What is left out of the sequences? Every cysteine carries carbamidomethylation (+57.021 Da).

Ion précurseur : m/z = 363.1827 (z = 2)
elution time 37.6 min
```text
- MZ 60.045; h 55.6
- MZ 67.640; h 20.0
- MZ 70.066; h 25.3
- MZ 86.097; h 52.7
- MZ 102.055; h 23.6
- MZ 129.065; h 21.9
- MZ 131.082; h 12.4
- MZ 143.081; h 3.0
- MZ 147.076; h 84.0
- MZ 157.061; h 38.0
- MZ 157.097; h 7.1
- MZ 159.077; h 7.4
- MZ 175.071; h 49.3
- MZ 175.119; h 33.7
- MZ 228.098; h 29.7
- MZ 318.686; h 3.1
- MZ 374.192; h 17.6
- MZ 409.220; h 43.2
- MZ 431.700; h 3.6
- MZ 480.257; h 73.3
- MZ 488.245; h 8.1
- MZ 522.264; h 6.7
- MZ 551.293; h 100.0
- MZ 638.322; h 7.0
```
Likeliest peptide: SSAASFR
Chance of being right: 0.99
Molecular formula: C30H48N10O11
Intensity explained: 74%
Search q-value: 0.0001
Protein match: Aspartate ammonia-lyase (aspA, Q88C45)
Location: 6-12
What each peak is:
```text
- MZ 60.045; h 55.6; label a(1)
- MZ 67.640; h 20.0; label n/a
- MZ 70.066; h 25.3; label n/a
- MZ 86.097; h 52.7; label n/a
- MZ 102.055; h 23.6; label n/a
- MZ 129.065; h 21.9; label n/a
- MZ 131.082; h 12.4; label int. SA-CO
- MZ 143.081; h 3.0; label int. AA
- MZ 147.076; h 84.0; label a(2)
- MZ 157.061; h 38.0; label b(2)-H2O
- MZ 157.097; h 7.1; label n/a
- MZ 159.077; h 7.4; label int. SA
- MZ 175.071; h 49.3; label b(2)
- MZ 175.119; h 33.7; label y(1)
- MZ 228.098; h 29.7; label b(3)-H2O
- MZ 318.686; h 3.1; label n/a
- MZ 374.192; h 17.6; label n/a
- MZ 409.220; h 43.2; label y(3)
- MZ 431.700; h 3.6; label n/a
- MZ 480.257; h 73.3; label y(4)
- MZ 488.245; h 8.1; label n/a
- MZ 522.264; h 6.7; label n/a
- MZ 551.293; h 100.0; label y(5)
- MZ 638.322; h 7.0; label y(6)
```

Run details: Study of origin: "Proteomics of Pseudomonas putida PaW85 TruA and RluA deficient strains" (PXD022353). Source organism: Pseudomonas putida KT2440. Experimental condition: strain: PaW85 (KT2440 isogenic); material: whole cells; genotype: rluA deletion; medium: M9 glucose + casamino acids; time: mid-log phase. The peptides result from digestion with trypsin. Which instrument? LTQ Orbitrap XL.